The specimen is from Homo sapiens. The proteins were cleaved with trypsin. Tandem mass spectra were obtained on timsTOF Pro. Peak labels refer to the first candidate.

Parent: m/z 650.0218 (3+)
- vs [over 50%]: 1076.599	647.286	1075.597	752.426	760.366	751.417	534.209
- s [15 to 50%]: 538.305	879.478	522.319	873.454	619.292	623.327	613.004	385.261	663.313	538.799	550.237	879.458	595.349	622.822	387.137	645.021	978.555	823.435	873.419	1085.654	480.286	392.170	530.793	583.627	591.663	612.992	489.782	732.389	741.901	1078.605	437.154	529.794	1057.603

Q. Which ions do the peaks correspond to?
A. 385.261 y3+, 522.319 y4+, 751.417 y6+, 879.478 y7+, 978.555 y8+, 489.782 y8++, 1075.597 y9+, 538.305 y9++, 647.286 b5+, 760.366 b6+, 873.454 b7+, 1057.603 y9-H2O+, 529.794 y9-NH3++, 619.292 a5+, 550.237 int. C[Propionamide]DFL, 1076.599 y9+ iso1

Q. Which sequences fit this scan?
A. IPC[Propionamide]DFLIPVQTQHPIR
Probability correct: 0.99

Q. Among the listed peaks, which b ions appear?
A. b5, b6 and b7.

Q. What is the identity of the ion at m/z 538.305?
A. The peak at m/z 538.305 is y9++: the last 9 residues (PVQTQHPIR), charge 2+.

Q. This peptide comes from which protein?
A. Glucose-6-phosphate isomerase (GPI, P06744), residues 402 to 417.

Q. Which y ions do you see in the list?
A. y3, y4, y6, y7, y8 and y9.